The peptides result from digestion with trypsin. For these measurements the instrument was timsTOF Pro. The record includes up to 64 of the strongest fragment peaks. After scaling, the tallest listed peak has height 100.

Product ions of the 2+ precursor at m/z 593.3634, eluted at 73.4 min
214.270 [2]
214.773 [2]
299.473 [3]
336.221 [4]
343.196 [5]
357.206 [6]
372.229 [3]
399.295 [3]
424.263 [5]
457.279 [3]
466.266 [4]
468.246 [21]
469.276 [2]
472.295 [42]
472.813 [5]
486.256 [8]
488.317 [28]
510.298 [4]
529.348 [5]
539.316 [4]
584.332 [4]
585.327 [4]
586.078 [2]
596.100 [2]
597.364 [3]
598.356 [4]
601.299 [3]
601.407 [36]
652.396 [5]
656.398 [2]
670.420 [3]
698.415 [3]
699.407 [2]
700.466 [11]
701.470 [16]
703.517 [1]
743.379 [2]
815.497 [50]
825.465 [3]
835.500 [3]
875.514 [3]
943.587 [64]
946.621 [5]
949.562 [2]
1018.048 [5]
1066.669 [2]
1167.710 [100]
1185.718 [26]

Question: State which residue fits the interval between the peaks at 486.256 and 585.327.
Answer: With a residue mass of 99.068, valine (V) matches the gap of 99.071.

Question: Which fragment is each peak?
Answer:
488.317: y4
601.407: y5 +L
700.466: y6 +V
815.497: y7 +D
943.587: y8 +K
472.295: y8^2
486.256: b4
585.327: b5 +V
698.415: b6 +L
468.246: b4-H2O
1185.718: precursor
343.196: internal KDV

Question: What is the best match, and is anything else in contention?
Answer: EIKDVLSLLR (prob. 0.99)

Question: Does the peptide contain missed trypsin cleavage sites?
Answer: 1 found, after K3.

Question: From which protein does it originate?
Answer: DNA 3'-5' helicase (BKM63_16925, A0A1J7CLP5), residues 391 to 400; the same sequence is also encoded elsewhere (other genes: 1).

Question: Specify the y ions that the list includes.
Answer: y4, y5, y6, y7 and y8.

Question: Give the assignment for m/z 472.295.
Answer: At m/z 472.295: y8^2, corresponding to the last 8 residues (KDVLSLLR), charge 2+.